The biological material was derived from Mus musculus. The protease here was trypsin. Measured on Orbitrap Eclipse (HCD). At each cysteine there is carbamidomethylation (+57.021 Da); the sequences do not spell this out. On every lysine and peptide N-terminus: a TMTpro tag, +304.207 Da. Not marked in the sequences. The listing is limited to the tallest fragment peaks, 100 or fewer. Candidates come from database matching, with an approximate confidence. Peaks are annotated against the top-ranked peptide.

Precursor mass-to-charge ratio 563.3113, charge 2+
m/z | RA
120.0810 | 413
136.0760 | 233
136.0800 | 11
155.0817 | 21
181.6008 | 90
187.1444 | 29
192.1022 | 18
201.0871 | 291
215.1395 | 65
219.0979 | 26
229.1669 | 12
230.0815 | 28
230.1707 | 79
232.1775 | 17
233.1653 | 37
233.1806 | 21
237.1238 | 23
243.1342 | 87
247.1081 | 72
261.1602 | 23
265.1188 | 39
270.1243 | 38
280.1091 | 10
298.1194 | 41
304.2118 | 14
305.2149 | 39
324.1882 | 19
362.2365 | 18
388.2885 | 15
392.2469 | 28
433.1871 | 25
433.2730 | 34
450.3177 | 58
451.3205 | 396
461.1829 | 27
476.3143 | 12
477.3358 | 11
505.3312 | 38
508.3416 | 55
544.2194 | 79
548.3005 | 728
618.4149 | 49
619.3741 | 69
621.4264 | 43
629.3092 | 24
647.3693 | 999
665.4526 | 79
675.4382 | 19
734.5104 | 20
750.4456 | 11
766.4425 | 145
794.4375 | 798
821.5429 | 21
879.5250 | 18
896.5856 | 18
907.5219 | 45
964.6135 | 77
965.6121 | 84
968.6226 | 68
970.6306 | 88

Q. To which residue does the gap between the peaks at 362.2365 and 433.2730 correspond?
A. The gap is 71.0365, which matches alanine (A), residue mass 71.0371.

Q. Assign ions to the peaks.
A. {"647.37": "b4", "794.44": "b5", "548.30": "b3", "120.08": "imm F", "201.09": "y2-18", "766.44": "a5", "243.13": "int. LE", "619.37": "a4", "215.14": "int. LE-28", "907.52": "b6", "305.21": "tag ion", "233.17": "int. FL-28", "433.27": "b2", "219.10": "y2", "261.16": "int. FL", "879.53": "a6", "362.24": "b1"}

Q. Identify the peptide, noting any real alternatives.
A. GADVFLEA
How sure: 98%

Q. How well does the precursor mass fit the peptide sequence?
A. The deviation from the calculated m/z of 563.3092 is +3.7 ppm.